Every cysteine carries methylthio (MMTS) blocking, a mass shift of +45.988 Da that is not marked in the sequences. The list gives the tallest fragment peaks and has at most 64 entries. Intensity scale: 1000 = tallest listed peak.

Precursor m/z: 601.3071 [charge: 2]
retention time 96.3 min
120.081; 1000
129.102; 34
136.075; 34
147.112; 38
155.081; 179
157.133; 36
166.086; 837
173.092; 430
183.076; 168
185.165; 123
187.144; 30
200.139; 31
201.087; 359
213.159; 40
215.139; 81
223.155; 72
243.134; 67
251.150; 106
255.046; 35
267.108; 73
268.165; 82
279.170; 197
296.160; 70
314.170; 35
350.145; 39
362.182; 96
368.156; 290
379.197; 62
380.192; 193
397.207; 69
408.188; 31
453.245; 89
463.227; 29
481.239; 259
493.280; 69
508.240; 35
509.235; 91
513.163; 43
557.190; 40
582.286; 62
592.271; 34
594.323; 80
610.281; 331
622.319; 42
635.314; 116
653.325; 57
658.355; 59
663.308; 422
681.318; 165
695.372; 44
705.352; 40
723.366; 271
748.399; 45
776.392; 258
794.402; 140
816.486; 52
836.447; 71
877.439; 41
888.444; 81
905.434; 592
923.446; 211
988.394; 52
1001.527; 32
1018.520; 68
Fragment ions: 120.081 -> imm(F), 166.086 -> y1+, 905.434 -> b8-H2O+, 173.092 -> a2+, 663.308 -> b6-H2O+, 201.087 -> b2+, 368.156 -> TEH internal, 481.239 -> ITEH internal, 776.392 -> b7-H2O+, 923.446 -> b8+, 279.170 -> y2+, 380.192 -> EHI internal, 183.076 -> b2-H2O+, 681.318 -> b6+, 794.402 -> b7+, 251.150 -> HI internal, 362.182 -> EHI-H2O internal, 509.235 -> EHIE internal, 215.139 -> IT internal, 888.444 -> y7+, 267.108 -> EH internal, 223.155 -> HI-CO internal, 296.160 -> b3-H2O+, 397.207 -> b4-H2O+, 493.280 -> HIEL internal, 1018.520 -> b9-H2O+, 243.134 -> IE internal, 658.355 -> y5+, 653.325 -> a6+, 350.145 -> TEH-H2O internal, 314.170 -> b3+, 1001.527 -> y8+, 187.144 -> IT-CO internal
Best match: EAITEHIELF
Match confidence: almost certain
Modified residues: none
Elemental formula: C55H84N12O18
Monoisotopic mass: 1200.6027 Da
Matched intensity: 75%
Bonds covered: 7 of 9
Specificity: one end was not made by the enzyme
Order taken from the database: E1-A2, T4-E5

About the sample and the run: Source species: Marchantia polymorpha. The digestion used trypsin. Spectra were acquired by HCD fragmentation; the instrument was Orbitrap Exploris 480.